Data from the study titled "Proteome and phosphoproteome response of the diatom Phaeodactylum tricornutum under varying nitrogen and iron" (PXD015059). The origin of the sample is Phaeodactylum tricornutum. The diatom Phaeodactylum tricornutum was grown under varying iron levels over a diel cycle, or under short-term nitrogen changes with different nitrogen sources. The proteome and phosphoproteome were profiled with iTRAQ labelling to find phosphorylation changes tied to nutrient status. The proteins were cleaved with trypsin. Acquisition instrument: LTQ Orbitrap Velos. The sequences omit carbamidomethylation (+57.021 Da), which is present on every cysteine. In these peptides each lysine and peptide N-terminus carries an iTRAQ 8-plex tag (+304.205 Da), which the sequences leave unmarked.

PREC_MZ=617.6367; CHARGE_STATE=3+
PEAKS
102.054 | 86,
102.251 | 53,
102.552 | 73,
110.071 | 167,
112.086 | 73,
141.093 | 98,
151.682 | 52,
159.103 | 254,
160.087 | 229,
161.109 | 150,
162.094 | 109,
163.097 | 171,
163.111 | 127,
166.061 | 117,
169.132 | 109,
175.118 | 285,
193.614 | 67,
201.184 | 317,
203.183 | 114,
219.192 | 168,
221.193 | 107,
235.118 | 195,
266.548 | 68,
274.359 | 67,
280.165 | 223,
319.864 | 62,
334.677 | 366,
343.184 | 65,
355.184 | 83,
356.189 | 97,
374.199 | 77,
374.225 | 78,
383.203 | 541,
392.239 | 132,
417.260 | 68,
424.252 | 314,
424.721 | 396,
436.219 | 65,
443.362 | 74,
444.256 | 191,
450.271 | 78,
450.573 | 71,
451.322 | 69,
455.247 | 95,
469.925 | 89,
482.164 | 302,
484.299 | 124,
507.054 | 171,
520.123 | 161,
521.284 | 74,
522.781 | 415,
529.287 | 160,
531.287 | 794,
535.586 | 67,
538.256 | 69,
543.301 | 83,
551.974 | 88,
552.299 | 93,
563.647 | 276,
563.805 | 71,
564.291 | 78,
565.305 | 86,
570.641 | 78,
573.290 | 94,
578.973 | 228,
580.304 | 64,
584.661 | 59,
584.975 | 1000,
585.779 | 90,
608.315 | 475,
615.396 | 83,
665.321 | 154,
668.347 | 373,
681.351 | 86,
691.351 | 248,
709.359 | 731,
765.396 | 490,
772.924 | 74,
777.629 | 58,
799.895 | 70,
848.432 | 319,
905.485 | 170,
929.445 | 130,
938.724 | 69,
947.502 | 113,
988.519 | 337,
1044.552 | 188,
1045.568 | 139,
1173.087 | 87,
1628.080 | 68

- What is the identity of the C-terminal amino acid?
  Arginine (R).

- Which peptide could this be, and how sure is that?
  SSETPVT(ph)PHSAPTR
Confidence: 99%

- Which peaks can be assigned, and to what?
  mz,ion
175.118,y1
444.256,y4
531.287,y5
668.347,y6
334.677,y6^2+
765.396,y7
383.203,y7^2+
392.239,b1
608.315,b3
709.359,b4
905.485,b6
356.189,y3-NH3
374.199,y7-H2O^2+
848.432,y8-H3PO4
424.721,y8-H3PO4^2+
947.502,y9-H3PO4
1044.552,y10-H3PO4
522.781,y10-H3PO4^2+
681.351,y13-H3PO4^2+
691.351,b4-H2O
988.519,b7-H3PO4
584.975,prec-H3PO4^3+
235.118,int. PH
102.054,Imm-E
110.071,Imm-H
112.086,Imm-R-NH3

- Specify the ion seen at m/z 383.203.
  Peak at m/z 383.203, assigned y7^2+: the last 7 residues (PHSAPTR), charge 2+.

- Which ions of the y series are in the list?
  y1, y4, y5, y6 and y7.

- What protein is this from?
  Transmembrane protein (PTTT1_LOCUS29461, A0A8J9S9L6), residues 115 to 128.

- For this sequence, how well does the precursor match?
  Expected m/z 617.6365; deviation +0.2 ppm.